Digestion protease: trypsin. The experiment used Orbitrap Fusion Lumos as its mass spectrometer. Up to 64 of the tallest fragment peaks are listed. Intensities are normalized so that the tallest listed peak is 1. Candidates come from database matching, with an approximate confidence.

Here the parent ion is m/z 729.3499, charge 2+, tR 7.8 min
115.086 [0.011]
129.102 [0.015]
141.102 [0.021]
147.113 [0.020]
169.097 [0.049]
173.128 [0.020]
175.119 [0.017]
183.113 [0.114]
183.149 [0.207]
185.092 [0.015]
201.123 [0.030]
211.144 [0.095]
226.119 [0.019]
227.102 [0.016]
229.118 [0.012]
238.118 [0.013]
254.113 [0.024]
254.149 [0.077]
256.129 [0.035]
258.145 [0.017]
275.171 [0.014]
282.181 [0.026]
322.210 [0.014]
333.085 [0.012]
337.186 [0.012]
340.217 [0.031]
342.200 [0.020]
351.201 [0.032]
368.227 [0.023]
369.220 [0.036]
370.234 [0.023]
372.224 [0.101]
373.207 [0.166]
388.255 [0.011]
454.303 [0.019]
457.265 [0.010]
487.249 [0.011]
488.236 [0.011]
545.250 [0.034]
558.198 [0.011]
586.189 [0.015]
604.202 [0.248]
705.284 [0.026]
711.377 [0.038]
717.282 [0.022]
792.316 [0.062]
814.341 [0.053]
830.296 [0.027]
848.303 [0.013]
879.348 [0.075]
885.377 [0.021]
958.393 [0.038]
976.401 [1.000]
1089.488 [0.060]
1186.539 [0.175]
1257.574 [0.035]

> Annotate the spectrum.
y1-H2O at 129.102 | int. AP-CO at 141.102 | y1 at 147.113 | int. AP at 169.097 | a2 at 173.128 | b2-H2O at 183.113 | int. PL-CO at 183.149 | int. PS at 185.092 | b2 at 201.123 | int. PL at 211.144 | int. PE at 227.102 | int. SAP-H2O at 238.118 | b3-H2O at 254.149 | int. SAP at 256.129 | y2-H2O at 258.145 | int. APL at 282.181 | int. C[+57.0215]GD at 333.085 | b4-H2O at 351.201 | y3 at 373.207 | y4 at 488.236 | y5 at 545.250 | int. PSSC[+57.0215]GD at 604.202 | y6 at 705.284 | y7 at 792.316 | y8 at 879.348 | y9-H2O at 958.393 | y9 at 976.401 | y10 at 1089.488 | y11 at 1186.539 | y12 at 1257.574

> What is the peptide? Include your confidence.
LSAPLPSSC[+57.0215]GDPEK
Reliability: very strong, 99%

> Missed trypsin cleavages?
None present.

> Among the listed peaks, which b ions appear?
b2.

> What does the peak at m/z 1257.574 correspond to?
At m/z 1257.574: y12, corresponding to the last 12 residues (APLPSSCGDPEK), charge 1+.